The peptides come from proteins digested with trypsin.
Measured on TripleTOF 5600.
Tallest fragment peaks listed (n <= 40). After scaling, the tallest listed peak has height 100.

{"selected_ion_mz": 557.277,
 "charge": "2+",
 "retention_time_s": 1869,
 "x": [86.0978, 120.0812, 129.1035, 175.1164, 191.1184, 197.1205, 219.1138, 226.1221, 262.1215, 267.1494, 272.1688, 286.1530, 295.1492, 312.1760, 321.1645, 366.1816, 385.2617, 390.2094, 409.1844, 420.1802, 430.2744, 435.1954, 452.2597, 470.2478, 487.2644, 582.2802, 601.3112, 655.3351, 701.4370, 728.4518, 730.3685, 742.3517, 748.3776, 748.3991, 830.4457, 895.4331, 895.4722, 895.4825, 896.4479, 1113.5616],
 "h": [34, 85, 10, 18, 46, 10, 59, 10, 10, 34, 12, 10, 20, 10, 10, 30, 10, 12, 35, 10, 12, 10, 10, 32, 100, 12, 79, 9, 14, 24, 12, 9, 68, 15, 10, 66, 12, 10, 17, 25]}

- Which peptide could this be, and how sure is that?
  AFFFNPSQR
How sure: 0.99
Close rivals: none

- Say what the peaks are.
  y1 at 175.1164, y3 at 390.2094, y4 at 487.2644, y5 at 601.3112, y6 at 748.3776, y7 at 895.4331, b2 at 219.1138, b3 at 366.1816, y2-17 at 286.1530, y6-18 at 730.3685, a2 at 191.1184, int. FN at 262.1215, F immonium at 120.0812